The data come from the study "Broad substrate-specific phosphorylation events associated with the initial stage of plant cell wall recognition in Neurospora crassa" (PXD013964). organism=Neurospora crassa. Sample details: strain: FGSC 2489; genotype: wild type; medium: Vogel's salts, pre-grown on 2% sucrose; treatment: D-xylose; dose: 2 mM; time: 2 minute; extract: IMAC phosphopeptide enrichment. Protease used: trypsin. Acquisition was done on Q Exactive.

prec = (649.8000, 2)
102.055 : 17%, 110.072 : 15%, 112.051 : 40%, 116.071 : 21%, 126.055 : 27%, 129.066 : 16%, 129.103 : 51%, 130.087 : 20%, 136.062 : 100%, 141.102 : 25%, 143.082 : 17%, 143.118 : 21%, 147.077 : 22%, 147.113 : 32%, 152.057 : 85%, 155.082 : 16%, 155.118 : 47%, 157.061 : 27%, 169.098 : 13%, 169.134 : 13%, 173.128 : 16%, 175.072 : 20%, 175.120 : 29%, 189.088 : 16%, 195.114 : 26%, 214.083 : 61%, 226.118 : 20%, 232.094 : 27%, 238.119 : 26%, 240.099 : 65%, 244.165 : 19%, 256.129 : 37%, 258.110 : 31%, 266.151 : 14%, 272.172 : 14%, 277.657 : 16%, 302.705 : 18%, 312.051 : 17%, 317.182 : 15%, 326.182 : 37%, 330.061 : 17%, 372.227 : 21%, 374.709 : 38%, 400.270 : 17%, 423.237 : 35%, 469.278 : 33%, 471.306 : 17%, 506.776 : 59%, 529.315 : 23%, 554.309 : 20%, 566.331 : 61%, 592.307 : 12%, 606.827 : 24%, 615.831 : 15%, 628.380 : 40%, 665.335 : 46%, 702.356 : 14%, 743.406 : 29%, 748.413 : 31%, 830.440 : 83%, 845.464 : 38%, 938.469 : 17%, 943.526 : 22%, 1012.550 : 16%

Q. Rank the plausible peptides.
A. STS[Phospho]ISDVERPK
Probability: 99%
Next best: n/a

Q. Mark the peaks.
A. y1 at 147.113, y2 at 244.165, y3 at 400.270, y4 at 529.315, y5 at 628.380, y6 at 743.406, y7 at 830.440, y8 at 943.526, b2 at 189.088, y1-H2O at 129.103, y1-NH3 at 130.087, y9-H3PO4 at 1012.550, y9-H3PO4++ at 506.776, b3-H3PO4 at 258.110, immonium E at 102.055

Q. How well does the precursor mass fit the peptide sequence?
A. Using the theoretical m/z of 649.8030, one obtains an error of -4.7 ppm.

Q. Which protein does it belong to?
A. Uncharacterized protein (NCU08695, Q7S855), residues 319 to 329.